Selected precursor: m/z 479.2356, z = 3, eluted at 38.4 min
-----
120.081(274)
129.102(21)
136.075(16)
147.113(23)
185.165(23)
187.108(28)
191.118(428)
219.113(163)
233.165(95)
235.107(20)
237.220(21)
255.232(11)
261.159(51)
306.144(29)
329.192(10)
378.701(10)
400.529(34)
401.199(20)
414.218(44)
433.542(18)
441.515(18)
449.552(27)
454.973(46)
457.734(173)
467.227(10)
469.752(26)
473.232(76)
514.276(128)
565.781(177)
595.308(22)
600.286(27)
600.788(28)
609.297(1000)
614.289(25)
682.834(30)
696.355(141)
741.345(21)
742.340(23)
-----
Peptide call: AFSQ(+0.98)SSALTVHMR - unlikely, 25% or something else - likely, 75%
Observed mass: 1434.685 Da
Ions assigned:
609.297,y11++
682.834,y12++
219.113,b2
306.144,b3
565.781,b11++
600.286,y11-H2O++
600.788,y11-NH3++
191.118,a2
473.232,precursor-H2O+++
235.107,int. FS
120.081,F immonium

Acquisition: The sample was obtained from Homo sapiens. Digestion enzyme: trypsin. Fragmentation = HCD.